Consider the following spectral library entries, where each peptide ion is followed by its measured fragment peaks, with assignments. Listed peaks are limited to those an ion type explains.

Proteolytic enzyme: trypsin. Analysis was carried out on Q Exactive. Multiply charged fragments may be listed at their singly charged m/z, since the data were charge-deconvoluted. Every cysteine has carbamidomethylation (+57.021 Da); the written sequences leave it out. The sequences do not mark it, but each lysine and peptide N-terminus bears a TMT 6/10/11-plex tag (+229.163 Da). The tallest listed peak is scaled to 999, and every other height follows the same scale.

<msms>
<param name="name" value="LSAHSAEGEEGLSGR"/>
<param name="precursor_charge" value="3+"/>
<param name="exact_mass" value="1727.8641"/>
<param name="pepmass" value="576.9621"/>
<mz_values>141.066 158.093 159.077 169.061 175.119 187.072 201.087 215.114 225.098 230.170 232.141 298.103 302.146 315.259 316.114 319.173 343.254 373.136 402.291 412.276 430.287 432.257 472.252 473.329 483.313 489.278 501.324 600.310 610.388 618.321 638.382 697.419 707.404 725.414 747.363 768.457 778.441 786.376 796.451 804.385 907.480 915.417 925.494 933.428 964.505 982.516 1004.465 1073.486 1091.497</mz_values>
<intensity_values>17 86 66 19 130 73 20 31 31 169 52 60 63 30 44 73 96 21 32 38 403 37 20 257 102 270 999 32 220 184 440 108 447 339 45 18 120 26 66 282 31 71 43 154 47 29 129 30 113</intensity_values>
<label>"int(SA-H2O)" "y1-NH3" "int(SA)" "int(EG-H2O)" "y1" "int(EG)" "int(AE)" "y2-NH3" "int(HS)" "tag ion" "y2" "int(EGE-H2O)" "y3-NH3" "a1" "int(EGE)" "y3" "b1" "int(GEEG)" "a2" "b2-H2O" "b2" "y4" "y5-NH3" "a3" "b3-H2O" "y5" "b3" "y6-H2O" "a4" "y6" "b4" "a5" "b5-H2O" "b5" "y7" "a6" "b6-H2O" "y8-H2O" "b6" "y8" "b7-H2O" "y9-H2O" "b7" "y9" "b8-H2O" "b8" "y10" "y11-H2O" "y11"</label>
</msms>
Estimated confidence: 99%

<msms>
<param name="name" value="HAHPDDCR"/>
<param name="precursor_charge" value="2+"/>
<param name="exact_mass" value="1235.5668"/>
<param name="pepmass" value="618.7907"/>
<mz_values>133.043 158.093 175.119 181.109 209.103 213.087 230.170 235.119 276.065 318.123 328.114 335.149 339.234 367.229 410.271 433.150 438.266 450.176 451.719 465.173 488.145 547.330 548.177 575.325 645.230 662.257 782.288 787.406 799.315 870.352 902.432 1236.575</mz_values>
<intensity_values>26 38 127 30 71 29 466 41 18 100 74 999 133 339 58 28 319 175 17 22 25 159 21 174 59 154 13 58 61 123 63 81</intensity_values>
<label>"C(cam) immonium" "y1-NH3" "y1" "int(AH-CO)" "int(AH)" "int(PD)" "tag ion" "int(HP)" "int(DC)" "y2-NH3" "int(PDD)" "y2" "a1" "b1" "a2" "y3-NH3" "b2" "y3" "b6²⁺" "int(HPDD)" "int(PDDC)" "a3" "y4-NH3" "b3" "y5-NH3" "y5" "y6-NH3" "b5" "y6" "y7" "b6" "prec"</label>
</msms>
Estimated confidence: 98%

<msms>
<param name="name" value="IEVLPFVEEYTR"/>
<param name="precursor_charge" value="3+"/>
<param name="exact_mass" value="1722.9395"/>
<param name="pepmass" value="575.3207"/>
<mz_values>120.081 136.076 158.093 175.119 201.124 217.134 229.118 230.170 231.098 245.129 259.092 259.139 276.167 315.259 343.254 344.197 358.161 422.204 439.230 444.302 472.297 543.371 568.273 571.366 656.455 679.305 684.449 697.315 781.501 796.384 928.572 943.453 1040.505</mz_values>
<intensity_values>509 231 85 421 48 315 55 479 27 195 71 149 55 100 194 24 49 43 171 129 999 213 199 848 74 48 674 300 36 320 48 223 189</intensity_values>
<label>"F immonium" "Y immonium" "y1-NH3" "y1" "int(EV-CO)" "int(PF-CO)" "int(EV)" "tag ion" "int(EE-CO)" "int(PF)" "int(EE)" "y2-NH3" "y2" "a1" "b1" "int(PFV)" "int(VEE)" "y3-NH3" "y3" "a2" "b2" "a3" "y4" "b3" "a4" "y5-H2O" "b4" "y5" "b5" "y6" "b6" "y7" "y8"</label>
</msms>
Estimated confidence: 99%

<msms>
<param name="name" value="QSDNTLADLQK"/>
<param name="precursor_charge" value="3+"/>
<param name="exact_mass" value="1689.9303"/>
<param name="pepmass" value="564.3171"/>
<mz_values>157.133 185.129 215.139 230.170 244.158 300.156 330.234 358.229 376.276 445.261 486.323 487.308 504.335 560.288 617.419 646.335 674.332 732.447 747.384 757.369 775.379 803.483 888.463 1074.527</mz_values>
<intensity_values>36 41 55 900 54 68 84 287 999 109 79 356 823 621 333 42 664 237 319 731 993 290 94 190</intensity_values>
<label>"int(LA-CO)" "int(LA)" "int(TL)" "tag ion" "y2-NH3²⁺" "int(LAD)" "a1" "b1" "y1" "b2" "y2-H2O" "y2-NH3" "y2" "b3" "y3" "a4" "b4" "y4" "a5" "b5-H2O" "b5" "y5" "b6" "b8"</label>
</msms>
Estimated confidence: 99%